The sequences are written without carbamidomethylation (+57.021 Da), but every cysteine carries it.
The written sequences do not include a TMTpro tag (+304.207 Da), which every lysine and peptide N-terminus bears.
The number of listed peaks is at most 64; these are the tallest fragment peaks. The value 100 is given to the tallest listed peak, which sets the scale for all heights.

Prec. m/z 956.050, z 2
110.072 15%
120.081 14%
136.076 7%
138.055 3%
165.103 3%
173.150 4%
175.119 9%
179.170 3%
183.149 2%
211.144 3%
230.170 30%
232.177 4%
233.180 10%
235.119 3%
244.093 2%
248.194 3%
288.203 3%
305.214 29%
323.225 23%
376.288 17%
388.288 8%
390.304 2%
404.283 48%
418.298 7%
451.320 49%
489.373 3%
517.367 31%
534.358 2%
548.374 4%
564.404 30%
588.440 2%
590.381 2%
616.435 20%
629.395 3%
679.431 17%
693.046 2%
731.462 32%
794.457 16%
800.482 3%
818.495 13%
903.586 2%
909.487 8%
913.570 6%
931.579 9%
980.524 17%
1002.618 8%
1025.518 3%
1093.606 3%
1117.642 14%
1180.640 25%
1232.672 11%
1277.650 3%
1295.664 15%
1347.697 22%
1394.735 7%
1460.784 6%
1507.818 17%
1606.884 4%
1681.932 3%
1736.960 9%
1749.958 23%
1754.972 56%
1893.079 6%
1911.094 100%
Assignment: VLVDSLADDDLK (99%)
Modified residues: only the fixed ones
Explained intensity: 68%
Backbone bonds with an ion: 11 of 11
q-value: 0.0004
Neutral mass: 1910.085 Da
Order not fixed by the main ion series: none
Peak labels:
305.214  whole tag
376.288  a(1)
404.283  b(1)
451.320  y(1)
489.373  a(2)
517.367  b(2)
564.404  y(2)
588.440  a(3)
616.435  b(3)
679.431  y(3)
731.462  b(4)
794.457  y(4)
800.482  b(5)-18
818.495  b(5)
903.586  a(6)
909.487  y(5)
913.570  b(6)-18
931.579  b(6)
980.524  y(6)
1002.618  b(7)
1093.606  y(7)
1117.642  b(8)
1180.640  y(8)
1232.672  b(9)
1277.650  y(9)-18
1295.664  y(9)
1347.697  b(10)
1394.735  y(10)
1460.784  b(11)
1507.818  y(11)
1911.094  parent

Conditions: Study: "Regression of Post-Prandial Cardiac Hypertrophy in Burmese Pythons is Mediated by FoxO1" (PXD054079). Origin (species): Python bivittatus. Conditions of this sample: material: heart ventricle tissue; mixed: pooled feeding timepoints (TMT multiplex). Digestion enzyme: trypsin. Instrument = Q Exactive HF-X. The peak lists were processed by MaxQuant, which moves fragments of known charge to their 1+ m/z.